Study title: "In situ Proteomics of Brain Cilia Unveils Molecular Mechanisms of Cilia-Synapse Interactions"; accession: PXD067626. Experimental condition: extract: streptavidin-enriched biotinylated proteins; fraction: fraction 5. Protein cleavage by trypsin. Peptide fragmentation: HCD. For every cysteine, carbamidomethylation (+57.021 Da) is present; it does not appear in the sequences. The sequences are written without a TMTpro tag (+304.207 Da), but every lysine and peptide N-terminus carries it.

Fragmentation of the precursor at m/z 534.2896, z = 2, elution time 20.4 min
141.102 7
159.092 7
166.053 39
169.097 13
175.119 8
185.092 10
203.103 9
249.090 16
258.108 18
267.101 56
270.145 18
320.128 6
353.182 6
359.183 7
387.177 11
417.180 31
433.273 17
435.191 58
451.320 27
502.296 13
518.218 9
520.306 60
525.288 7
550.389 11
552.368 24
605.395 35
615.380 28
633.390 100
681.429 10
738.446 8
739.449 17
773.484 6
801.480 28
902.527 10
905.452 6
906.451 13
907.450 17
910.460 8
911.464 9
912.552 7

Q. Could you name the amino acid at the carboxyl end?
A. Methionine, written M.

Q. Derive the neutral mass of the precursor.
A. Result 1066.565 Da; calc: (m/z − 1.00728) × 2.

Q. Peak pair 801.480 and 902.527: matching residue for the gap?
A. The two peaks differ by 101.047; this matches threonine (T), residue mass 101.048.

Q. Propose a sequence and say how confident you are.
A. QSIPATM(+15.99) (near certain)

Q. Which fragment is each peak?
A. 141.102 [PA-CO internal], 166.053 [y1], 169.097 [PA internal], 203.103 [y2-CH4SO], 249.090 [y2-H2O], 267.101 [y2], 270.145 [PAT internal], 320.128 [y3-H2O], 417.180 [y4-H2O], 433.273 [b1], 435.191 [y4], 502.296 [b2-H2O], 520.306 [b2], 525.288 [parent-H2O²⁺], 605.395 [a3], 615.380 [b3-H2O], 633.390 [b3], 773.484 [a5], 801.480 [b5], 902.527 [b6]

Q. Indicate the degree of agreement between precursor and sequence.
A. The calculated value is m/z 534.2899, and the resulting error is -0.6 ppm.

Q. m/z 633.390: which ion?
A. m/z: 633.390 | Ion: b3 | Description: the first 3 residues (QSI), charge 1+